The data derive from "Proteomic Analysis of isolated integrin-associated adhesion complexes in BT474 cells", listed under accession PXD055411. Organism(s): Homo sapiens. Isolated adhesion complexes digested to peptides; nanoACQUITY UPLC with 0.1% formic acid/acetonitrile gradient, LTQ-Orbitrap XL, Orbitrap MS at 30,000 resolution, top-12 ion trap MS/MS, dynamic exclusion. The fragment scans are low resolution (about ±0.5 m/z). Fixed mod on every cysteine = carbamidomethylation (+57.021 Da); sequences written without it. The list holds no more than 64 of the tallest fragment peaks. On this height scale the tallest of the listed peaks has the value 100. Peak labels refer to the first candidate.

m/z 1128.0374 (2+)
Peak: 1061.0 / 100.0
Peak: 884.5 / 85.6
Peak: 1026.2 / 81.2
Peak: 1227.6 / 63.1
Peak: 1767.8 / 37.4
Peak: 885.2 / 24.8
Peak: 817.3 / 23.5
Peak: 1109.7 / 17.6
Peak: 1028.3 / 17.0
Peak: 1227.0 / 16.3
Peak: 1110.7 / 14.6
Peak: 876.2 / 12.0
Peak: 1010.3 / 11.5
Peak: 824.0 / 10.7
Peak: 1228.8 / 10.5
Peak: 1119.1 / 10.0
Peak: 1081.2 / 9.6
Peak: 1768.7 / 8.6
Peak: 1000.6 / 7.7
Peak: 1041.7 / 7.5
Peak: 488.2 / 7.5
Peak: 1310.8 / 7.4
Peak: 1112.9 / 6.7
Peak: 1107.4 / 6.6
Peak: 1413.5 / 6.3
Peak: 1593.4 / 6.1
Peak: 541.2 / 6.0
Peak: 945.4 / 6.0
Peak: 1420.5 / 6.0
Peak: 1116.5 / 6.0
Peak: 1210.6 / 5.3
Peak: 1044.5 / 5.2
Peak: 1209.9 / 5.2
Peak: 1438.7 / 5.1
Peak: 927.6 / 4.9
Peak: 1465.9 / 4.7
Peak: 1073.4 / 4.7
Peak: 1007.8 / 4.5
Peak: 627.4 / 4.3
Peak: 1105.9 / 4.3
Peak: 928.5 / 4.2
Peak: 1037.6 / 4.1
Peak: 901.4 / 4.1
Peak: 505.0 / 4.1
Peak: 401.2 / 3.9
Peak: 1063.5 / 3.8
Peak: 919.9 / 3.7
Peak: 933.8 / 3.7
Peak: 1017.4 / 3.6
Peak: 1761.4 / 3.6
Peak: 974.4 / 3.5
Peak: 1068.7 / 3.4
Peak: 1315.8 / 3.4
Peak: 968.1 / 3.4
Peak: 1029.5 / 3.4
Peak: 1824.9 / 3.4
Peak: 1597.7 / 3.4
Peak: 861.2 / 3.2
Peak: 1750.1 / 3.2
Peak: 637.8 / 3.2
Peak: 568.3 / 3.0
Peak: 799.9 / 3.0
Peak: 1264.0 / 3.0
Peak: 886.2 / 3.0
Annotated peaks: -
Putative peptide: unassigned
Neutral mass: 2254.060 Da